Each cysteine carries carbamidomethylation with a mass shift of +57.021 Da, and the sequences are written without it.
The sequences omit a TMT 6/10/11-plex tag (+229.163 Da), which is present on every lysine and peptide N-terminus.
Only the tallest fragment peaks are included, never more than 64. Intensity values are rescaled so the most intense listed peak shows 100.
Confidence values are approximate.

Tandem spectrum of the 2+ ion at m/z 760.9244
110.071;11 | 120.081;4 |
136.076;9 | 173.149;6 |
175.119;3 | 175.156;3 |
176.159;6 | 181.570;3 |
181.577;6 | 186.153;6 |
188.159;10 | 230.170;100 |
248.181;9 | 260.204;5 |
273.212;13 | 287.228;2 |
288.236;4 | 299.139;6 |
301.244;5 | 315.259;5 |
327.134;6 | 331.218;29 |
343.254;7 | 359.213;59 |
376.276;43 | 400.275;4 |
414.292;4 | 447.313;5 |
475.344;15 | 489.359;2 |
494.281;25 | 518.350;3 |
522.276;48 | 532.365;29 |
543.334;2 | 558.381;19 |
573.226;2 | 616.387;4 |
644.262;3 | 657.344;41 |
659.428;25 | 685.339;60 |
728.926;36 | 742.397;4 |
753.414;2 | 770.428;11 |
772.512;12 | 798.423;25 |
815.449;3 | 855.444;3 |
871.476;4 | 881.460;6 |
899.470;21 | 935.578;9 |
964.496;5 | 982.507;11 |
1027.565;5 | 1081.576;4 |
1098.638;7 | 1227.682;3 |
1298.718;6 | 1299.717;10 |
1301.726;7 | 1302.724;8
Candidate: EYYITM[+15.9949]VK (99%)
Modified residues: oxidation on M6; Molecular formula: C65[13C]8H115N11[15N]2O19S; Matched intensity: 74%; Neutral mass: 1519.834 Da; Residues the ladder does not order: none
Labelled peaks:
110.071;11 [unassigned] | 120.081;4 [unassigned] |
136.076;9 [immonium Y] | 173.149;6 [unassigned] |
175.119;3 [unassigned] | 175.156;3 [unassigned] |
176.159;6 [unassigned] | 181.570;3 [unassigned] |
181.577;6 [unassigned] | 186.153;6 [unassigned] |
188.159;10 [unassigned] | 230.170;100 [tag ion] |
248.181;9 [unassigned] | 260.204;5 [unassigned] |
273.212;13 [unassigned] | 287.228;2 [unassigned] |
288.236;4 [unassigned] | 299.139;6 [internal YY-CO] |
301.244;5 [unassigned] | 315.259;5 [unassigned] |
327.134;6 [internal YY] | 331.218;29 [a1] |
343.254;7 [unassigned] | 359.213;59 [b1] |
376.276;43 [y1] | 400.275;4 [unassigned] |
414.292;4 [unassigned] | 447.313;5 [unassigned] |
475.344;15 [y2] | 489.359;2 [unassigned] |
494.281;25 [a2] | 518.350;3 [unassigned] |
522.276;48 [b2] | 532.365;29 [unassigned] |
543.334;2 [unassigned] | 558.381;19 [y3-CH4SO] |
573.226;2 [unassigned] | 616.387;4 [unassigned] |
644.262;3 [unassigned] | 657.344;41 [a3] |
659.428;25 [y4-CH4SO] | 685.339;60 [b3] |
728.926;36 [precursor-CH4SO++] | 742.397;4 [unassigned] |
753.414;2 [unassigned] | 770.428;11 [a4] |
772.512;12 [y5-CH4SO] | 798.423;25 [b4] |
815.449;3 [unassigned] | 855.444;3 [unassigned] |
871.476;4 [a5] | 881.460;6 [b5-H2O] |
899.470;21 [b5] | 935.578;9 [y6-CH4SO] |
964.496;5 [unassigned] | 982.507;11 [b6-CH4SO] |
1027.565;5 [unassigned] | 1081.576;4 [b7-CH4SO] |
1098.638;7 [y7-CH4SO] | 1227.682;3 [unassigned] |
1298.718;6 [unassigned] | 1299.717;10 [unassigned] |
1301.726;7 [unassigned] | 1302.724;8 [unassigned]

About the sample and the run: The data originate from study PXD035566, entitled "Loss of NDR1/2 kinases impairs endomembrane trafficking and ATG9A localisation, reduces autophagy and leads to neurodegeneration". The biological material was derived from Mus musculus. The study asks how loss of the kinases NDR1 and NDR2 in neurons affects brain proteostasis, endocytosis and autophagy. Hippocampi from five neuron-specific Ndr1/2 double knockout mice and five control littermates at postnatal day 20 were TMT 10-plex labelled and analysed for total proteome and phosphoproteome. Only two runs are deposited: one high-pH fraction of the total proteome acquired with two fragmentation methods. The sample: strain: C57BL/6J background; material: hippocampus; time: postnatal day 20; extract: total proteome (phospho-enrichment flow-through), high-pH reversed-phase fraction; tmt mix: 5 control and 5 Ndr1/2 double knockout hippocampi; fraction: high-pH fraction 4. Protease used: trypsin. The spectra come from Orbitrap Eclipse, and fragmentation was by HCD.